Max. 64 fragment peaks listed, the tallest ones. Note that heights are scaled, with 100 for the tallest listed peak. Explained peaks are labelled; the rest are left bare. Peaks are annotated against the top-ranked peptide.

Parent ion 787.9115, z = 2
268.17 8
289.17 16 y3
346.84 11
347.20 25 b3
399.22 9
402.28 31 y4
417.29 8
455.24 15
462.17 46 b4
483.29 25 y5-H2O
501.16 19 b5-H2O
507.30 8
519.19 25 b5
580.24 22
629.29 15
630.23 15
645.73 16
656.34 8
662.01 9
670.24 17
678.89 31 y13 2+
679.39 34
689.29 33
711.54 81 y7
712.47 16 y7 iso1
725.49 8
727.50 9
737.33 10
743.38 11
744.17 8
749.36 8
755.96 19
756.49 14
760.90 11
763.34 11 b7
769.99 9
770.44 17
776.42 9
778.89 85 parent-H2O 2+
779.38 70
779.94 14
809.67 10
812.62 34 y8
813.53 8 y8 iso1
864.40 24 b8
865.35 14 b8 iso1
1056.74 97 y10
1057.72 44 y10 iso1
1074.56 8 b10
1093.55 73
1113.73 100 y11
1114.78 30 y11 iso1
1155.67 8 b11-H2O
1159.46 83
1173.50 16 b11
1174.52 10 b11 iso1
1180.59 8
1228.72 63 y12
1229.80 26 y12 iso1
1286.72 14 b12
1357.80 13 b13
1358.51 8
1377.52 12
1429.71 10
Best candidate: M[Oxidation]AQDGPFTPIVLAAK
Estimated confidence: 0.99
PTMs: oxidation on M1
Matched intensity: 59%
Bond coverage: 10 of 14
Organism: Prymnesium parvum
Precursor neutral mass: 1573.808 Da
Residues whose order the peaks leave open: M1-A2, P6-F7, P9-I10, A14-K15

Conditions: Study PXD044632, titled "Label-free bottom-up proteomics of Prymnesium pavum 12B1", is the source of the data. Sample origin: Prymnesium parvum. Experimental condition: strain: 12B1; material: lyophilized cell pellet; extract: tryptic peptides (urea/SDS lysate). Cleavage enzyme: trypsin. The fragmentation method was CID, and the measurements were made on Orbitrap Fusion. The fragment scans are low resolution (about ±0.5 m/z).